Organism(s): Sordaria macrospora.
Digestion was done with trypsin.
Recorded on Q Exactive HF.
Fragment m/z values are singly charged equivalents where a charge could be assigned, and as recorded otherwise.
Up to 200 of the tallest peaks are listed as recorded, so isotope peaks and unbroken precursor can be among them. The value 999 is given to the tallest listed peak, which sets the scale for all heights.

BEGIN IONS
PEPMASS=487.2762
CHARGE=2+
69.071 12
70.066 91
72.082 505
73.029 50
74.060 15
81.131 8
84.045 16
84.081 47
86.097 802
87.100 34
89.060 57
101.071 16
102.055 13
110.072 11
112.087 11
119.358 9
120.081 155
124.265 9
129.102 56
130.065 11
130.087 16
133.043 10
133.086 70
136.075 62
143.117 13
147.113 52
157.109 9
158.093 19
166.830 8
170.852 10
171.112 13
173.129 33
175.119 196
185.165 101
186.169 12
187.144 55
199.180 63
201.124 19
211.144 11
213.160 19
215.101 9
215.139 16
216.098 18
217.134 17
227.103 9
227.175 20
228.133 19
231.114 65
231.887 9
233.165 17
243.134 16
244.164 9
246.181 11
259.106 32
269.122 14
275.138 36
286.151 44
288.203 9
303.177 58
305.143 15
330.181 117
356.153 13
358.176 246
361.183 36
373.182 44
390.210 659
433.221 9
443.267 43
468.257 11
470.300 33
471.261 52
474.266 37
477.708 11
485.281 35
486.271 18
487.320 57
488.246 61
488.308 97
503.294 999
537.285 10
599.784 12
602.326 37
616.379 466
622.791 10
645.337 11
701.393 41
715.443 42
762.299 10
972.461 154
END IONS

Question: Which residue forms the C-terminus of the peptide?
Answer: Arginine, written R.

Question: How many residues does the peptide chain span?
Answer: 8 residues in total.

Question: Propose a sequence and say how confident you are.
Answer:
#1 (-17.03)-QFVILSQR: 0.99

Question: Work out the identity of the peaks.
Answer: 175.119 is y(1), 303.177 is y(2), 390.210 is y(3), 503.294 is y(4), 616.379 is y(5), 715.443 is y(6), 259.106 is b(2), 358.176 is b(3), 471.261 is b(4), 157.109 is y(1)-H2O, 158.093 is y(1)-NH3, 286.151 is y(2)-NH3, 373.182 is y(3)-NH3, 485.281 is y(4)-H2O, 84.045 is a(1), 231.114 is a(2), 330.181 is a(3), 443.267 is a(4), 173.129 is int. LS-CO, 185.165 is int. VI-CO, 199.180 is int. IL-CO, 201.124 is int. LS, 213.160 is int. VI, 216.098 is int. SQ, 227.175 is int. IL, 72.082 is Imm-V, 86.097 is Imm-L/I, 101.071 is Imm-Q, 112.087 is Imm-R-NH3, 120.081 is Imm-F, 87.100 is Imm-L/I isotope, 186.169 is int. VI-CO isotope

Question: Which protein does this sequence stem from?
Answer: Uncharacterized protein (SMACR_05816, A0A8S8ZGC0), residues 808 to 815.

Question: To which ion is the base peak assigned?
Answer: The m/z 503.294 peak is y(4), meaning the last 4 residues (LSQR), charge 1+.